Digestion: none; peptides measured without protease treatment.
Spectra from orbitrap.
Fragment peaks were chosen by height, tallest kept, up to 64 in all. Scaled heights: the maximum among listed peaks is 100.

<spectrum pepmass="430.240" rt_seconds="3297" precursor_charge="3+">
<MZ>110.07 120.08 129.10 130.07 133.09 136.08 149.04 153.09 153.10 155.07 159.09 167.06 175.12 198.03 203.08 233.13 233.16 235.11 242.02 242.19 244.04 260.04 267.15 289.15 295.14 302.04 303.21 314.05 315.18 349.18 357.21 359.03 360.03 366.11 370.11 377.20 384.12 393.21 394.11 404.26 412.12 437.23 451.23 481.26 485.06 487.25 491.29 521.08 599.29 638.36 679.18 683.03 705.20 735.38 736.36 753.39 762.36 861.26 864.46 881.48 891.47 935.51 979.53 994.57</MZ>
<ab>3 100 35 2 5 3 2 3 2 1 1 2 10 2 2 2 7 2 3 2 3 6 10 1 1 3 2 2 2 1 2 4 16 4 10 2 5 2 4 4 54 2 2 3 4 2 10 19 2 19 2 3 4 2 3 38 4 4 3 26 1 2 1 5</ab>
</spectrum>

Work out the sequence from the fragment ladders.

Precursor record: m/z 430.240 | charge 3+ | neutral mass 1287.698 Da.

y ladder, starting at 19.018 for water plus a proton, read from the C-terminus:
y1 175.12: +156.10 = R
y2 303.21: +128.09 = K
y3 404.26: +101.05 = T
y4 491.29: +87.03 = S
y5 638.36: +147.07 = F
y6 753.39: +115.03 = D
y7 881.48: +128.09 = K
y8 994.57: +113.09 = L/I
From the last y ion up to MH+: 294.14 = maybe F + F

Partial sequence: [294.14]LKDFSTKR. Any L could be I.

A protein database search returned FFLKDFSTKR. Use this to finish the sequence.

294.14: FF, 294.137 by calculation
Whole peptide: calculated 1287.698 Da, measured 1287.698.

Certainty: 99%
Peak assignments: immonium F at 120.08, y1 at 175.12, int FS at 235.11, int LK at 242.19, a2 at 267.15, b2 at 295.14, y2 at 303.21, int LKD at 357.21, y6^2 at 377.20, y3 at 404.26, y4 at 491.29, y5 at 638.36, y6-18 at 735.38, y6-17 at 736.36, y6 at 753.39, y7-17 at 864.46, y7 at 881.48, y8 at 994.57